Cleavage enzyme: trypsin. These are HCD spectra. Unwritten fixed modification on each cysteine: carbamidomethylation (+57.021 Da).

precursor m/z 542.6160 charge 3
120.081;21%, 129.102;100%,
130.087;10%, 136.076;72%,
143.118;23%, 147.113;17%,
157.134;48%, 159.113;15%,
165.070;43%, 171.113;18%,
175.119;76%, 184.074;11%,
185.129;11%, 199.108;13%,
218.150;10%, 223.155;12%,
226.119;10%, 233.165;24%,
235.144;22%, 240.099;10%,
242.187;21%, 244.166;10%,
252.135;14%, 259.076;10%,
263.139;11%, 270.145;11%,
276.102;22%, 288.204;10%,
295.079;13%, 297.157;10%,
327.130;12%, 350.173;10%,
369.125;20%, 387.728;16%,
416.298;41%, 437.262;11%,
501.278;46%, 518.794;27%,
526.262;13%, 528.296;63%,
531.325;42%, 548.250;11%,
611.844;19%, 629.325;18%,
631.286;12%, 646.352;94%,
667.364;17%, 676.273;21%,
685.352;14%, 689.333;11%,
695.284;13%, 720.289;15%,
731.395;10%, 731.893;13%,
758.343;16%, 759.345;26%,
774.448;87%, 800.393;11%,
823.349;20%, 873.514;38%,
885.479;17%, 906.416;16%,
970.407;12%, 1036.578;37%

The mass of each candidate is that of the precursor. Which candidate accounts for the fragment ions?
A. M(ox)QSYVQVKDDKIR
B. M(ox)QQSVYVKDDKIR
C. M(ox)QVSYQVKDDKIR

B fits best.

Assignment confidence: 99%
Peak assignments: 136.076 is Y immonium; 175.119 is y1; 235.144 is int VY-CO; 242.187 is int KI; 259.076 is b2-NH3; 263.139 is int VY; 276.102 is b2; 288.204 is y2; 350.173 is int SVY; 387.728 is y6²⁺; 416.298 is y3; 437.262 is y7²⁺; 518.794 is y8²⁺; 526.262 is b5-CH4SO; 531.325 is y4; 611.844 is y10²⁺; 629.325 is y5-NH3; 646.352 is y5; 667.364 is y11-NH3²⁺; 731.395 is y12-NH3²⁺; 731.893 is y12-NH3²⁺ 13C; 774.448 is y6; 873.514 is y7; 1036.578 is y8